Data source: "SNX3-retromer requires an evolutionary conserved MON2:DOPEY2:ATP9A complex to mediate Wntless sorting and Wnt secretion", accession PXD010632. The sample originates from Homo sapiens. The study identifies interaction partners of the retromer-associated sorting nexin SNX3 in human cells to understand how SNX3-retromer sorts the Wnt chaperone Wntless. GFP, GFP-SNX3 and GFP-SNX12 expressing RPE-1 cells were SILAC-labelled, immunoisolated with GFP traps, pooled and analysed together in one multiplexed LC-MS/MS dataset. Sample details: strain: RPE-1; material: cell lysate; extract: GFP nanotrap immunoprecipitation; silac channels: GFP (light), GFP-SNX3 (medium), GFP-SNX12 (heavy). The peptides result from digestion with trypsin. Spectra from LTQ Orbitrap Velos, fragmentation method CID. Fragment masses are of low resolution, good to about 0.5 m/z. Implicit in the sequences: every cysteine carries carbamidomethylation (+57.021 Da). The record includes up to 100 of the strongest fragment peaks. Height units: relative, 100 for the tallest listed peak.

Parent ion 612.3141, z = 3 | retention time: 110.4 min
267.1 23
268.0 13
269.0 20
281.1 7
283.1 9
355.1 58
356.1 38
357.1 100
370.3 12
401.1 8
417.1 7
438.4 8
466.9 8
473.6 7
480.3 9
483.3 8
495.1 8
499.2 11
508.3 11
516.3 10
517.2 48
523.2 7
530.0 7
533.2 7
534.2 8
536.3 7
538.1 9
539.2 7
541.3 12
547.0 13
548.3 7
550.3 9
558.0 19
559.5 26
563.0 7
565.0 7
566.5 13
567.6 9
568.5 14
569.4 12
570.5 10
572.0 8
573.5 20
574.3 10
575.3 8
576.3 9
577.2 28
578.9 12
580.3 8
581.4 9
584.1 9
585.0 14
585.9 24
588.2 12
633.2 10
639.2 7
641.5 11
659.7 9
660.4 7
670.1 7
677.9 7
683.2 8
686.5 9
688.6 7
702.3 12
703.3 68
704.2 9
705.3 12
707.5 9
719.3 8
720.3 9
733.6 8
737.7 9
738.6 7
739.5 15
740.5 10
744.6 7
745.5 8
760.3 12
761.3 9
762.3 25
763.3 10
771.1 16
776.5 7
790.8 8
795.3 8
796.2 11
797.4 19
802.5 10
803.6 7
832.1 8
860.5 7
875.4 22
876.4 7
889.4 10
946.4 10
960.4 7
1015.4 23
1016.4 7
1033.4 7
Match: LYQEVEIASVDAFQGR(+10) (near certain, 99%)
Precursor error: +3.7 ppm; Cleavages seen: 10 of 15; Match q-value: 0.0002; Organism: Homo sapiens; Observed mass: 1833.920 Da; Order not shown by the fragments: L1-E4, A12-F13, G15-R16
Ion assignments:
370.3	y3
588.2	y5
703.3	y6
802.5	y7
889.4	y8
960.4	y9
534.2	b4
633.2	b5
762.3	b6
875.4	b7
946.4	b8
1033.4	b9
733.6	b13++
797.4	b14++
517.2	y4 or b9++
704.2	y6 iso1
763.3	b6 iso1
876.4	b7 iso1